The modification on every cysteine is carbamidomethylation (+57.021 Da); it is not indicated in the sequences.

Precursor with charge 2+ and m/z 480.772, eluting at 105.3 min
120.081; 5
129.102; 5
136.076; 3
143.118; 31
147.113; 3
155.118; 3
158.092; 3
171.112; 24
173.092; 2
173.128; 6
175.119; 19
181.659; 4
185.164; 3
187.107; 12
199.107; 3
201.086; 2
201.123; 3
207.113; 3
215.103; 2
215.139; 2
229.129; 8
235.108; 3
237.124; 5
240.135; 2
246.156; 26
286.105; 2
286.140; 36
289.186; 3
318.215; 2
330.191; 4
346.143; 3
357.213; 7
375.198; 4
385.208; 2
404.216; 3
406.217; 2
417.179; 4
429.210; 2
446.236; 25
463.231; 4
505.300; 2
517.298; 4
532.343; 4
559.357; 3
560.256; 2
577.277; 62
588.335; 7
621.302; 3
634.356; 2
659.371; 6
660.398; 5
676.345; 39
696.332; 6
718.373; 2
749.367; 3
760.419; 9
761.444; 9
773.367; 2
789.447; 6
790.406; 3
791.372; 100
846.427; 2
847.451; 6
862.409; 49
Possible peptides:
#1 LSTAALDAAK	0.90
Modifications: none; Share of listed intensity explained: 10%; Cleavages seen: 8 of 9; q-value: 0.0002; Protein: Phosphoribosylglycinamide formyltransferase 2 (purT, P95197); Position in protein: 264-273; Organism: Mycobacterium tuberculosis; Observed mass: 959.529 Da
Ion assignments: 129.102: y1-18, 147.113: y1, 173.128: a2, 201.123: b2, 289.186: y3, 330.191: y7^2+, 404.216: y4, 517.298: y5, 588.335: y6, 659.371: y7, 760.419: y8, 847.451: y9
Probable second peptide in the scan: VADVMAEAR, charge 2, m/z 481.24; its peaks: 171.112: b2, 175.119: y1, 246.156: y2, 286.140: b3, 375.198: y3, 385.208: b4, 446.236: y4, 577.277: y5, 676.345: y6, 791.372: y7, 862.409: y8

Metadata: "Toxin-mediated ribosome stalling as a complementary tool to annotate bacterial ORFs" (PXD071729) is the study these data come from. Taxon: Mycobacterium tuberculosis H37Rv. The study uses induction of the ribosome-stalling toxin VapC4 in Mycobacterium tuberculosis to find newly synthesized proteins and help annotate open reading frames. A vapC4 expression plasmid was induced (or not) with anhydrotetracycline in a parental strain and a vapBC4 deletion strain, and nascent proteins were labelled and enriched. enzyme=trypsin. What were the spectra measured on? Orbitrap Eclipse.